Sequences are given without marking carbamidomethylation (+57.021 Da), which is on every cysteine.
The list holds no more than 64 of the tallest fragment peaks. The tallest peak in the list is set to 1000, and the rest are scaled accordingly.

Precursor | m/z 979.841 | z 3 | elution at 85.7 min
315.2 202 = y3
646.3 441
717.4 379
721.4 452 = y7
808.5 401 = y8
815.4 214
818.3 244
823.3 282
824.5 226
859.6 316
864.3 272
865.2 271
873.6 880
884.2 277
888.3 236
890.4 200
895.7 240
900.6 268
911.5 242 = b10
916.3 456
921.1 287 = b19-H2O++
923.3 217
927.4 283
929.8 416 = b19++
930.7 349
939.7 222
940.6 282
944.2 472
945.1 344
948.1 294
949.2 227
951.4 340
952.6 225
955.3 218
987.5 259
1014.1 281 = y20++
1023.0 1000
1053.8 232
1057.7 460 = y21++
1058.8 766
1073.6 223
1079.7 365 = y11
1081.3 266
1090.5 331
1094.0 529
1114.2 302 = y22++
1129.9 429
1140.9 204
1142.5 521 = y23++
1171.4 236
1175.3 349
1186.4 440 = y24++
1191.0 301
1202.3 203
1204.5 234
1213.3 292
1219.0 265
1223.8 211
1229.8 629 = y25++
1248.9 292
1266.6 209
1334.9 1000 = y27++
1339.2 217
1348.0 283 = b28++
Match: (+27.99)-LGAPISSGLSDLFDLTSGVGTLSGSYVAPK
Est. probability: 35%

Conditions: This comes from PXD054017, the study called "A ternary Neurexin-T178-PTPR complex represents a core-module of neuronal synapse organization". Species in the dataset: Mus musculus and Rattus norvegicus. The sample: material: brain membrane fraction; treatment: affinity purification with anti-RTN4R; method: Orbitrap Elite, CID top10. Proteolysis was carried out with trypsin. Fragment tolerance: 0.5 m/z.